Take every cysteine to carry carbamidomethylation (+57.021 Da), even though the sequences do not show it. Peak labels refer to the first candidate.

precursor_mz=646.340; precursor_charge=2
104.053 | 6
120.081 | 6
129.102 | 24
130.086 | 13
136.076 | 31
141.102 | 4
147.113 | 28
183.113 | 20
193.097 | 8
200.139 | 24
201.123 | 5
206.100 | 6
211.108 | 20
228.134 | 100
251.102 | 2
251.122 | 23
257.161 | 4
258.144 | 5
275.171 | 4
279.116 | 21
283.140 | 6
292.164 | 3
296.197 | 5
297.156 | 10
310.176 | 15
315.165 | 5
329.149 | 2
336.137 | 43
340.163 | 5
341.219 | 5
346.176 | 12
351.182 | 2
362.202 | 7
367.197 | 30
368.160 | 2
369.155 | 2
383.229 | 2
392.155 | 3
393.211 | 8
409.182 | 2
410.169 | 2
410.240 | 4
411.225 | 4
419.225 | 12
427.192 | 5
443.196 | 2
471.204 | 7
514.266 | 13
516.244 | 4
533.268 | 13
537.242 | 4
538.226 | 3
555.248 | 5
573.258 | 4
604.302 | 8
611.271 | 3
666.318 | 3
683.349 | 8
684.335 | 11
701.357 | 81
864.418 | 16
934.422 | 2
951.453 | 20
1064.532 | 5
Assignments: 147.11 is y1, 275.17 is y2, 362.20 is y3, 419.23 is y4, 533.27 is y5, 604.30 is y6, 701.36 is y7, 351.18 is y7²⁺, 864.42 is y8, 951.45 is y9, 1064.53 is y10, 228.13 is b2, 341.22 is b3, 129.10 is y1-H2O, 130.09 is y1-NH3, 257.16 is y2-H2O, 258.14 is y2-NH3, 516.24 is y5-NH3, 683.35 is y7-H2O, 684.34 is y7-NH3, 934.42 is y9-NH3, 211.11 is b2-NH3, 410.24 is b4-H2O, 411.23 is b4-NH3, 200.14 is a2, 183.11 is internal IS-H2O, 201.12 is internal IS, 251.10 is internal SY, 283.14 is internal PAN, 297.16 is internal NIS-H2O, 315.17 is internal NIS, 340.16 is internal PANG, 427.19 is internal PANGS, 555.25 is internal PANGSQ, 136.08 is imm Y
Proposed peptide: LNISYPANGSQK [90%]
Molecular formula: C56H90N16O19; Intensity explained: 68%; Bonds covered: 10 of 11; Protein match: 40S ribosomal protein S6 (NCU08502, V5INQ2); Location: 3-14; Precursor neutral mass: 1290.665 Da; Order not shown by the fragments: L1-N2

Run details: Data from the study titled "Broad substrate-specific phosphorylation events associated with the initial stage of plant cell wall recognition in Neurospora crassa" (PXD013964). The biological source of the sample is Neurospora crassa. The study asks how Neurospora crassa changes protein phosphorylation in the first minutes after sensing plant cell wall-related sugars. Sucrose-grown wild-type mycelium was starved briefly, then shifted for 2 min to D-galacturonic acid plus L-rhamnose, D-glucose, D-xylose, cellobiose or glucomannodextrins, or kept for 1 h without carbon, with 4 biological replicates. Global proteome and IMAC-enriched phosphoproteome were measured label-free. Conditions of this sample: strain: FGSC 2489; genotype: wild type; medium: Vogel's salts, pre-grown on 2% sucrose; treatment: glucomannodextrins; dose: 2 mM; time: 2 minute. For digestion, trypsin was used. Recorded on Q Exactive.